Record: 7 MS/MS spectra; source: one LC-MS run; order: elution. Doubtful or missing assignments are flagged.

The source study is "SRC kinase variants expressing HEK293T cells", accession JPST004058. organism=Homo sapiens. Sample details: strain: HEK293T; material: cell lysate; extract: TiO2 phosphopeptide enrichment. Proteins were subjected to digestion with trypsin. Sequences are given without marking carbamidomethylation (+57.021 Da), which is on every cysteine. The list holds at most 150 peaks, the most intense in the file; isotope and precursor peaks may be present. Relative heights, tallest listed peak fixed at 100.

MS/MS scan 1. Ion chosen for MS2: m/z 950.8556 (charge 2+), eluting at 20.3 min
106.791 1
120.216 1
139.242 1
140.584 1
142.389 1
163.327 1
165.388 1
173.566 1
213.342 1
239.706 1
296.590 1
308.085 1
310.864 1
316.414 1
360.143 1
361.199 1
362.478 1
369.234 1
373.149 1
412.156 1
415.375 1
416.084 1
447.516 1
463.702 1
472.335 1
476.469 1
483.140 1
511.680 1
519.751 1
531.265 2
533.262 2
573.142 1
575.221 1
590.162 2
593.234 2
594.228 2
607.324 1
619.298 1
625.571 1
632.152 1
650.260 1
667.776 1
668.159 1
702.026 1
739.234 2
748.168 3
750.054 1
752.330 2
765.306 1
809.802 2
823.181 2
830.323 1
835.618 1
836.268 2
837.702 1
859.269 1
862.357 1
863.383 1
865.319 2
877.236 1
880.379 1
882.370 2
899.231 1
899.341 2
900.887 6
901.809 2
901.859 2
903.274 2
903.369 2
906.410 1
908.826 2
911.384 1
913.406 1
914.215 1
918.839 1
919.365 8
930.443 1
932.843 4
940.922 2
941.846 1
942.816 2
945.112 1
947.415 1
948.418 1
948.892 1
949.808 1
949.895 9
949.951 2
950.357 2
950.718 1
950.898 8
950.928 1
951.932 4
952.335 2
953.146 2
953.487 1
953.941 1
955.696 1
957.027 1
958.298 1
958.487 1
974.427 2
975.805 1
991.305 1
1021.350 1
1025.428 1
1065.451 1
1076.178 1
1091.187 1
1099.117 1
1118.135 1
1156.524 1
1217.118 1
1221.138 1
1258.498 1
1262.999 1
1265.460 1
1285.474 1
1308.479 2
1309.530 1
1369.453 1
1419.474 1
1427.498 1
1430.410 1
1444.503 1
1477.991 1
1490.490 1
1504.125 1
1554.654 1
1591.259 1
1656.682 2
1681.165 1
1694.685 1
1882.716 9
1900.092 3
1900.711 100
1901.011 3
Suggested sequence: GGGGSGGYY[Phospho]GQGGM[Oxidation]SGGGWR
Estimated confidence: 90%
Marked peaks:
* 361.20 = y2
* 373.15 = b6
* 412.16 = b7-18
* 575.22 = b8-18
* 593.23 = b8
* 619.30 = y6
* 836.27 = b9
* 862.36 = y9-18
* 865.32 = y17^2+
* 880.38 = y9
* 901.86 = parent-98^2+
* 941.85 = parent-18^2+
* 1021.35 = b11
* 1065.45 = y11
* 1308.48 = y12
* 1369.45 = b15
* 1900.71 = parent

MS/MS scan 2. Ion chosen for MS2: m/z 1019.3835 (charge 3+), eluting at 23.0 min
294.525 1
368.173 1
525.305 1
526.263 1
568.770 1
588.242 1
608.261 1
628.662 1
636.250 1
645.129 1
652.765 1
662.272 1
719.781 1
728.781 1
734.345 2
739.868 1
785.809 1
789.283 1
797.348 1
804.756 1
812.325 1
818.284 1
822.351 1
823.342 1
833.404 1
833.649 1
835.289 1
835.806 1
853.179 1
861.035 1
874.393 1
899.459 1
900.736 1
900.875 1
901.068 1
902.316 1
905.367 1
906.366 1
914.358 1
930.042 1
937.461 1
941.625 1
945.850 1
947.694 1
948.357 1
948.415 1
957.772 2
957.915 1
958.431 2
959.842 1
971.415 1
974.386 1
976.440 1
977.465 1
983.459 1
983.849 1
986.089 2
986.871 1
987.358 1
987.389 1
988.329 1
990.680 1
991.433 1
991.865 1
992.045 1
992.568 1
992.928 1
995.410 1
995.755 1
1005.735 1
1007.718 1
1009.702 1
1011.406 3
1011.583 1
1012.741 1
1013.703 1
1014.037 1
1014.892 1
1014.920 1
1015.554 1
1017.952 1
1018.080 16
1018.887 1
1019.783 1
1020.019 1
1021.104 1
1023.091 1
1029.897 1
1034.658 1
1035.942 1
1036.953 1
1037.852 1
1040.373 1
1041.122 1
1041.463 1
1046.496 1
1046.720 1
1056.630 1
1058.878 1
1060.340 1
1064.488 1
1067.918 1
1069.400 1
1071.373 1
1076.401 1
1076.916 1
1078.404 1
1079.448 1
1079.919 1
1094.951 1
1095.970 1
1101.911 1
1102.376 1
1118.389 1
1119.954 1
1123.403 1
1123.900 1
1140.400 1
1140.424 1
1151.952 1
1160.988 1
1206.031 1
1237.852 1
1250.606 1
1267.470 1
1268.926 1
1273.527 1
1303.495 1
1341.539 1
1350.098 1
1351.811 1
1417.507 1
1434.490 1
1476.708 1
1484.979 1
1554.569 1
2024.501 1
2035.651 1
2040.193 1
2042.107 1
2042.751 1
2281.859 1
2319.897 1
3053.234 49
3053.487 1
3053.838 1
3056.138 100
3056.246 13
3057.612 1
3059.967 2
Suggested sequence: not identified

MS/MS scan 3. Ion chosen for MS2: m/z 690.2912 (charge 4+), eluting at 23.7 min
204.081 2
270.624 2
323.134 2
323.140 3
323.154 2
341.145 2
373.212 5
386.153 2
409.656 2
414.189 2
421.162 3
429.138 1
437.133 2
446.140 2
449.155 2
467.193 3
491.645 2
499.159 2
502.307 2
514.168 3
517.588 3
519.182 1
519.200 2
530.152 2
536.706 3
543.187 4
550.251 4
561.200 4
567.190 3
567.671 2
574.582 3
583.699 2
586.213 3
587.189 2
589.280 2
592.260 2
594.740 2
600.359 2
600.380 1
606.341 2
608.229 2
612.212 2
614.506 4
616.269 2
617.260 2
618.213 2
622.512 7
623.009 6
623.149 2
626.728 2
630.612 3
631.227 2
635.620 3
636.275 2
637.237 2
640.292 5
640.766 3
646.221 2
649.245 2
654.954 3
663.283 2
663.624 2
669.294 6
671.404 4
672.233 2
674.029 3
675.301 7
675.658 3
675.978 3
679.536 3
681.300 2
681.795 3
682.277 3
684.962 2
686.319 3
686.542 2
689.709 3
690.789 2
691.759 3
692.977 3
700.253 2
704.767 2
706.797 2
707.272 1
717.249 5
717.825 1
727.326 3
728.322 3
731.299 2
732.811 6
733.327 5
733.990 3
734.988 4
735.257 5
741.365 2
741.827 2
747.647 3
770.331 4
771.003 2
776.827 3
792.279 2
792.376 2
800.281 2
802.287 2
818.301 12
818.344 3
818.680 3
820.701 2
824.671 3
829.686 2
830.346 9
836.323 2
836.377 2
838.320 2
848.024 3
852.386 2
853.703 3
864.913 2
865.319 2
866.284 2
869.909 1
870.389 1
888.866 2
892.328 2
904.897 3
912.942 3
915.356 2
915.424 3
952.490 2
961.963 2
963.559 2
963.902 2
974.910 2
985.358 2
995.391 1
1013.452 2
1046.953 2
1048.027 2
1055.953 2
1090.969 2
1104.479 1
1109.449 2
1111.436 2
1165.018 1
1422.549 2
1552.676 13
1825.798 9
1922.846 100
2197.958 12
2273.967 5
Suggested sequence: EAACESSTPSWASDHNY[Phospho]NAVKPEK
Estimated confidence: 90%
Marked peaks:
* 373.21 = y3
* 543.19 = b5-18
* 561.20 = b5
* 600.38 = y5
* 622.51 = y21^4+
* 640.29 = y10^2+
* 671.40 = y6
* 675.30 = y17^3+
* 707.27 = a7
* 717.25 = b7-18
* 732.81 = y12-17^2+
* 733.33 = y19^3+
* 735.26 = b7
* 818.30 = b8-18
* 829.69 = y21^3+
* 836.32 = b8
* 904.90 = y15-17^2+
* 915.36 = b9-18
* 1046.95 = y18-18^2+
* 1055.95 = y18^2+
* 1090.97 = y19-17^2+
* 1552.68 = y13
* 1825.80 = y15
* 1922.85 = y16
* 2197.96 = y19

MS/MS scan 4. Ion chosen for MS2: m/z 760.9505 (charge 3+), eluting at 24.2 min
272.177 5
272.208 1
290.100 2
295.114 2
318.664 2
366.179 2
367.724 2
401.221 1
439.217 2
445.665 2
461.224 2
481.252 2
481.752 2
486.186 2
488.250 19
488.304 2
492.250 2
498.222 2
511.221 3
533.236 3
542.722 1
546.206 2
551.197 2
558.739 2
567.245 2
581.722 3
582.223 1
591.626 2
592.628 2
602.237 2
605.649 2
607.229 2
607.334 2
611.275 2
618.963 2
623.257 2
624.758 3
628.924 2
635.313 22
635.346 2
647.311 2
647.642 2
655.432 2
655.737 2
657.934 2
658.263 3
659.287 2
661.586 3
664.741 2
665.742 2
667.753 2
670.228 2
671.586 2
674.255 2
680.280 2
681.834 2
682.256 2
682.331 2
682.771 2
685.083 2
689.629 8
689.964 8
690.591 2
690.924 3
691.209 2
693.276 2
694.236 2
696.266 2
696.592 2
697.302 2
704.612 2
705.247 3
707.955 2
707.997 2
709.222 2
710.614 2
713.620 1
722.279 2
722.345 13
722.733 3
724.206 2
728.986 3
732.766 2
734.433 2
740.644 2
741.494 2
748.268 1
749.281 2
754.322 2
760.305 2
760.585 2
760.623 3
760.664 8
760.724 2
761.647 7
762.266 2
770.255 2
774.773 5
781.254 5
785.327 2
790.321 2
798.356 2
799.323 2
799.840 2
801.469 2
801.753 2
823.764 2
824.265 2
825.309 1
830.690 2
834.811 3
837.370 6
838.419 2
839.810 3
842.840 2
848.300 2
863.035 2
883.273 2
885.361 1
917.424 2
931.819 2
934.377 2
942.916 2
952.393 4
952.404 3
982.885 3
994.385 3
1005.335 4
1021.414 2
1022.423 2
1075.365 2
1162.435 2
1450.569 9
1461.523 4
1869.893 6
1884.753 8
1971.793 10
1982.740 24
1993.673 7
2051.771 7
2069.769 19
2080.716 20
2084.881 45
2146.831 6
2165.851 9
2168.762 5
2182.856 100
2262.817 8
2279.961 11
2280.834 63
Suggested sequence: LSSSDRY[Phospho]SDAS[Phospho]DDSFSEPR
Estimated confidence: 55%
Other possibilities: LSSS[Phospho]DRYSDAS[Phospho]DDSFSEPR (confidence 15%); LSS[Phospho]SDRYSDAS[Phospho]DDSFSEPR (confidence 10%); LS[Phospho]SSDRYSDAS[Phospho]DDSFSEPR (confidence 10%)
Marked peaks, taking the likeliest candidate:
* 290.10 = internal-SSD
* 488.25 = y4
* 511.22 = y9-98^2+
* 546.21 = b9^2+
* 551.20 = y9-18^2+
* 581.72 = b10^2+
* 582.22 = b10^2+ isotope
* 635.31 = y5
* 722.35 = y6
* 722.73 = b12^2+
* 774.77 = b14-98^2+
* 823.76 = b14^2+
* 824.27 = b14^2+ isotope
* 837.37 = y7
* 848.30 = b15-98^2+
* 931.82 = b16-18^2+
* 934.38 = y8-18
* 952.40 = y8
* 1005.34 = b17^2+
* 1021.41 = y9-98
* 1022.42 = y9-98 isotope
* 1075.37 = y18-18^2+
* 1162.44 = b10
* 1461.52 = b13-98
* 1982.74 = y17-98
* 1993.67 = y16
* 2069.77 = y18-98
* 2080.72 = y17
* 2280.83 = parent

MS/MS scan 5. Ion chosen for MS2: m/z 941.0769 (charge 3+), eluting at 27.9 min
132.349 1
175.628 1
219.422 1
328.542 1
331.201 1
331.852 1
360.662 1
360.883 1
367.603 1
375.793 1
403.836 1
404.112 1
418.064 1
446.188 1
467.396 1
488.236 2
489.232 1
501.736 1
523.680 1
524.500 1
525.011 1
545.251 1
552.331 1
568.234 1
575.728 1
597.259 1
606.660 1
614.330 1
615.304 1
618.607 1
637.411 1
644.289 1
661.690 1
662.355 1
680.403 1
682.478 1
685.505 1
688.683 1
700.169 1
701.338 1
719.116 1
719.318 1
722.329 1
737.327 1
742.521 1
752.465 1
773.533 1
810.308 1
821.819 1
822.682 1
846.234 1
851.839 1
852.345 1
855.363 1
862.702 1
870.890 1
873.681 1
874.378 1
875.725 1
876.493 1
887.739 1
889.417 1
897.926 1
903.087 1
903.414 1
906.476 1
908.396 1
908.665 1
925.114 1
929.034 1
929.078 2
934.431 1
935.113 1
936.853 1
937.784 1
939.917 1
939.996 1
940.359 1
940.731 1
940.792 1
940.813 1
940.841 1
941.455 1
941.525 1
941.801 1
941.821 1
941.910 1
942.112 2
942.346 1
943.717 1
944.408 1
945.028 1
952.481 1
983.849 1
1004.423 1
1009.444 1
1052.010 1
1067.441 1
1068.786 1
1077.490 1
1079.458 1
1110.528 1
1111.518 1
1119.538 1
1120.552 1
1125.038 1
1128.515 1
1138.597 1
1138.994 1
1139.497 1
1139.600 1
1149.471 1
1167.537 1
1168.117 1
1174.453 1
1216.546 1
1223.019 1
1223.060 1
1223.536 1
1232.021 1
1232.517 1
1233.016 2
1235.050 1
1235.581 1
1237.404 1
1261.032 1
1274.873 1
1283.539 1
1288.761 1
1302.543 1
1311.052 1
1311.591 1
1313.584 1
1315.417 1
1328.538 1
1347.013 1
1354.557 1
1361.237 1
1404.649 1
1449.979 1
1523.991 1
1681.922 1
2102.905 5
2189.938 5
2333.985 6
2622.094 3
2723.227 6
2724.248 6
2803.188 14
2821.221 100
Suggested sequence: VTGTEGSSSTLVDY[Phospho]TSTSSTGGS[Phospho]PVRK
Estimated confidence: 15%
Other possibilities: VTGTEGSSSTLVDYTS[Phospho]TSSTGGS[Phospho]PVRK (confidence 5%); VTGTEGSSSTLVDYTSTSS[Phospho]TGGS[Phospho]PVRK (confidence 5%); VTGTEGSSSTLVDYTSTS[Phospho]STGGS[Phospho]PVRK (confidence 5%)
Marked peaks, taking the likeliest candidate:
* 488.24 = b5
* 719.32 = b8
* 851.84 = y15^2+
* 852.35 = y15^2+ isotope
* 855.36 = y24^3+
* 874.38 = y25^3+
* 1138.99 = y21^2+
* 1139.50 = y21^2+ isotope
* 1223.02 = y23-18^2+
* 1232.02 = y23^2+
* 1232.52 = y23^2+ isotope
* 1233.02 = y23^2+ 2nd isotope
* 1302.54 = y25-17^2+
* 1311.05 = y25^2+
* 2102.91 = y19
* 2189.94 = y20
* 2333.99 = y22
* 2821.22 = parent

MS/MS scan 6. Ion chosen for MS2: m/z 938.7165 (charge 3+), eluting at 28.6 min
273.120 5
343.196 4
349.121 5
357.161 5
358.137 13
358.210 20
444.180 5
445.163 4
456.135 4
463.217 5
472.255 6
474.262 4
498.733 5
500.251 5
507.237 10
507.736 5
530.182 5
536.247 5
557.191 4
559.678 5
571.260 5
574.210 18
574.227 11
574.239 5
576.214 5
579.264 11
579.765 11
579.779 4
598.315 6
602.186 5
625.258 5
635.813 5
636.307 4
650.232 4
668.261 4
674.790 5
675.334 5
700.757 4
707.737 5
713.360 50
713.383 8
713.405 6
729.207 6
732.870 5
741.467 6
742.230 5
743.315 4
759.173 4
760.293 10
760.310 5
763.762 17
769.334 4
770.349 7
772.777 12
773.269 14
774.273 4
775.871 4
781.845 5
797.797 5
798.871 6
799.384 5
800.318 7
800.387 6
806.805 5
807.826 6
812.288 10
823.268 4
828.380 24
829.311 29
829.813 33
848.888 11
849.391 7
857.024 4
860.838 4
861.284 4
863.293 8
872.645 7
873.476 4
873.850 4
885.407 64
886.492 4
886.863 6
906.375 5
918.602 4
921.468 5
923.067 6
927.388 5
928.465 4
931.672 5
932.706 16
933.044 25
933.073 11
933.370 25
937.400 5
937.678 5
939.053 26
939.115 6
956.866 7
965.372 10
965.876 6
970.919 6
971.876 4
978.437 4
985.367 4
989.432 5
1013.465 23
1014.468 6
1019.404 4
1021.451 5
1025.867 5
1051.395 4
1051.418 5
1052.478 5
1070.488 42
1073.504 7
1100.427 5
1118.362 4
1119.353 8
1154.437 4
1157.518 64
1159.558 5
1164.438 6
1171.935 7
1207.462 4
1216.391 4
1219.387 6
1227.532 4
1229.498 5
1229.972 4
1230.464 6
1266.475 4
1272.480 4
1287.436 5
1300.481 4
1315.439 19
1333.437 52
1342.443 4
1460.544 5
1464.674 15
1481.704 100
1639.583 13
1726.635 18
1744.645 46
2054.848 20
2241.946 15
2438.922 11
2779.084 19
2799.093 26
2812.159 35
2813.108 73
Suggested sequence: NDQDTWDY[Phospho]TNPNLSGQGDPGSNPNK
Estimated confidence: 99%
Marked peaks:
* 273.12 = internal-SGQ
* 358.14 = b3
* 358.21 = y3
* 456.14 = b4-17
* 472.26 = y4
* 507.24 = y10^2+
* 507.74 = y10^2+ isotope
* 557.19 = b5-17
* 574.21 = b5
* 579.26 = y12^2+
* 579.77 = y12^2+ isotope
* 635.81 = y13^2+
* 713.36 = y7
* 760.29 = b6
* 828.38 = y8
* 848.89 = y17^2+
* 849.39 = y17^2+ isotope
* 885.41 = y9
* 932.71 = parent-18^3+
* 933.04 = parent-18^3+ isotope
* 933.37 = parent-18^3+ 2nd isotope
* 1013.47 = y10
* 1014.47 = y10 isotope
* 1019.40 = y19-17^2+
* 1052.48 = y11-18
* 1070.49 = y11
* 1118.36 = b8
* 1157.52 = y12
* 1219.39 = b9
* 1315.44 = b10-18
* 1333.44 = b10
* 1464.67 = y15-17
* 1481.70 = y15
* 1726.64 = b14-18
* 1744.65 = b14
* 2054.85 = y19
* 2438.92 = b22-18

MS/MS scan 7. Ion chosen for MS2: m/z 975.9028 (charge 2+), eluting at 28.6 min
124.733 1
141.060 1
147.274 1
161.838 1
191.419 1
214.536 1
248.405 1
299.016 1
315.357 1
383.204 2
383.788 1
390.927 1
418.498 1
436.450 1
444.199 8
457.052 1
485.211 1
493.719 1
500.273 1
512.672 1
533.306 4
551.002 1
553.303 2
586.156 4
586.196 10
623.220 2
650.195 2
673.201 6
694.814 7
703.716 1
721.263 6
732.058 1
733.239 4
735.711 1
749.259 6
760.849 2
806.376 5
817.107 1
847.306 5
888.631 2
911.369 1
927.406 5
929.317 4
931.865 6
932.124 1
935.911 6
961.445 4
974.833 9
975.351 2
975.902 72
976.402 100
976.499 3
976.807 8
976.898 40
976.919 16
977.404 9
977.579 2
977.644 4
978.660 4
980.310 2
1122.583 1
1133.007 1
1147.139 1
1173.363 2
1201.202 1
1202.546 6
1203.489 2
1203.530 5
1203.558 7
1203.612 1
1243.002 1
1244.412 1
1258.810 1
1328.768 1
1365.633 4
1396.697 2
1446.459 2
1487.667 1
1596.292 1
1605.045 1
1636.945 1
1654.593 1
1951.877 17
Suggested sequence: VY[Phospho]ENYPTY[Phospho]DLTERK
Estimated confidence: 60%
Marked peaks:
* 493.72 = y7-18^2+
* 533.31 = y4
* 586.20 = b4
* 721.26 = a5
* 749.26 = b5
* 975.90 = parent^2+
* 976.40 = parent^2+ isotope
* 976.90 = parent^2+ 2nd isotope
* 977.40 = parent^2+ 3rd isotope
* 1173.36 = b8-17
* 1202.55 = y9
* 1203.56 = y9 isotope
* 1365.63 = y10